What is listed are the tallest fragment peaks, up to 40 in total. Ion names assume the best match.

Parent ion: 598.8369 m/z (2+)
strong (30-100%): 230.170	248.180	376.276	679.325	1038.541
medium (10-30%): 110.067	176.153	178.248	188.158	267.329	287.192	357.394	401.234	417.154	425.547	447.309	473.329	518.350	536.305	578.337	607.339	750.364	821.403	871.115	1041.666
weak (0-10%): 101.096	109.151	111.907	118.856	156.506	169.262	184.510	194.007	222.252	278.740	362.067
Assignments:
230.17 cleaved tag
679.33 b4
376.28 y1
518.35 y3
821.40 b6
750.36 b5
287.19 b1
536.31 a3
401.23 b2
447.31 y2
Candidate sequences: {"(tmt)-GNYDAAK(tmt)": "firm"}
Modified residues: a TMT 6/10/11-plex tag on the N-terminus and a TMT 6/10/11-plex tag on K7
Elemental formula: C47[13C]8H87N11[15N]2O16
Precursor mass error: -0.9 ppm
Matched intensity: 45%
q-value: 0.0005
Order not fixed by the main ion series: Y3-D4

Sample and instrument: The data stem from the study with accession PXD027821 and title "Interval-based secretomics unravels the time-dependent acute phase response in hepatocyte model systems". The sample analysed here came from Homo sapiens. Cleavage enzyme: trypsin. The experiment used Q Exactive as its mass spectrometer.